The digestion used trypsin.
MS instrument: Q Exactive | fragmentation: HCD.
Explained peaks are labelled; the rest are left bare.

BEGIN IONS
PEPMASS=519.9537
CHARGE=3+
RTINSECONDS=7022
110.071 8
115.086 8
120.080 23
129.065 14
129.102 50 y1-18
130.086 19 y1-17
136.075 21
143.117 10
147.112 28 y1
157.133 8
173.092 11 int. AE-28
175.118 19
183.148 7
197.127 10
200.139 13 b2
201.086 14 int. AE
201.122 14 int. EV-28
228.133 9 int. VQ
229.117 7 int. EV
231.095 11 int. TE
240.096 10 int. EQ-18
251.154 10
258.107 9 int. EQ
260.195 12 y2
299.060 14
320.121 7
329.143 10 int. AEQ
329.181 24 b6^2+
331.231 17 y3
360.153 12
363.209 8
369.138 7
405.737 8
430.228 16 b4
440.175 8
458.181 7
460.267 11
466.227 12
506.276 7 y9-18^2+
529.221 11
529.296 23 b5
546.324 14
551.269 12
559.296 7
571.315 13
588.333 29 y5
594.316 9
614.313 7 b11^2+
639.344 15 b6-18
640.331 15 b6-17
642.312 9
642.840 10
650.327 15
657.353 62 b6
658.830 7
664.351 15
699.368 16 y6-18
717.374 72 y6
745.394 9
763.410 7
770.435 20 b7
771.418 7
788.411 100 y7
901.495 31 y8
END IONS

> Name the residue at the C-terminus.
That is lysine (K).

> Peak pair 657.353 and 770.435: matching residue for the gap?
A gap of 113.082 fits leucine or isoleucine (L/I), residue mass 113.084.

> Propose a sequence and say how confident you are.
1. AKTEVQIAEQEAIK (0.99)